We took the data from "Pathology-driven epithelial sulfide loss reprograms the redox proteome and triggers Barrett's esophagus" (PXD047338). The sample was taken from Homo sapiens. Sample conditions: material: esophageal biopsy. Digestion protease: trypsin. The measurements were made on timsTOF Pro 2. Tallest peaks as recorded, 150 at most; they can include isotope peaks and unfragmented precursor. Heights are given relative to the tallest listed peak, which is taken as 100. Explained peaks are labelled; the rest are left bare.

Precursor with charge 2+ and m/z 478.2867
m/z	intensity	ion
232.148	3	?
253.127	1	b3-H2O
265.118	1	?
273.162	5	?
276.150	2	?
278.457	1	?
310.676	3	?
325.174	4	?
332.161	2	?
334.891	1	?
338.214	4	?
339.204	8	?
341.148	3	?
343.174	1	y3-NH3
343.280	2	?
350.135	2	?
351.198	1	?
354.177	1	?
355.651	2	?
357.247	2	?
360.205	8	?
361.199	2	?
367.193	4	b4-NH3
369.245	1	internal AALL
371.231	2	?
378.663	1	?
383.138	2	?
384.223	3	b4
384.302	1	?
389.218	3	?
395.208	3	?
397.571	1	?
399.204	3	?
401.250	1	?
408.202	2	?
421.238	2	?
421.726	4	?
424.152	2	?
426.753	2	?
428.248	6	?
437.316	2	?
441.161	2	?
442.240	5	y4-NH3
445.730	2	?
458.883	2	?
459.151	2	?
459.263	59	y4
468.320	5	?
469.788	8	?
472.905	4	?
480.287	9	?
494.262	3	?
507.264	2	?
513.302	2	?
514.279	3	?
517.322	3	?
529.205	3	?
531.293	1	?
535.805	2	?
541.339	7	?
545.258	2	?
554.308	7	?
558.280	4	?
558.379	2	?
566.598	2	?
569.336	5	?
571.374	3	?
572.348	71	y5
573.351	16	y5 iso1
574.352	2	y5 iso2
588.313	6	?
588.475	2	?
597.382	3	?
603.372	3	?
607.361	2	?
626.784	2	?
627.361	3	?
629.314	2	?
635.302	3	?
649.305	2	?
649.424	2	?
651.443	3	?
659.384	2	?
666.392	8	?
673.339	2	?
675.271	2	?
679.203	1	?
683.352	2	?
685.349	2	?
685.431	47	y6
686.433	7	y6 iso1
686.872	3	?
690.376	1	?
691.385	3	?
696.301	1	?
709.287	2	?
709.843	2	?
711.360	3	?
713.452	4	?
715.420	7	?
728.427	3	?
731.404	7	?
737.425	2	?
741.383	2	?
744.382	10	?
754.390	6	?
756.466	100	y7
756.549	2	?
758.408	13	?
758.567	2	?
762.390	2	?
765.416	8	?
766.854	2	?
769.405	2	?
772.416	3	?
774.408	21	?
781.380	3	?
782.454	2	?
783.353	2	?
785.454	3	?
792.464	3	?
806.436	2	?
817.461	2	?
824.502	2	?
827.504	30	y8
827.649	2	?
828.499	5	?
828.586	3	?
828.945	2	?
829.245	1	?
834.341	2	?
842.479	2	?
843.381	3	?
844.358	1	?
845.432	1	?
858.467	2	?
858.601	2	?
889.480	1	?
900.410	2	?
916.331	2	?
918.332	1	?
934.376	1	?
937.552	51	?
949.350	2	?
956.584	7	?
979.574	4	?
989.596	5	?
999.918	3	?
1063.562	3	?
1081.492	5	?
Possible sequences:
1. QAALLVQGR | 99%
PTMs: none
Monoisotopic mass: 954.5611 Da
Error: -2.3 ppm
Matched intensity: 42%
Backbone bonds with an ion: 5 of 8
Species: Homo sapiens
Measured neutral mass: 954.559 Da
Specificity: one end was not made by the enzyme
Residues the ladder does not order: V6-R9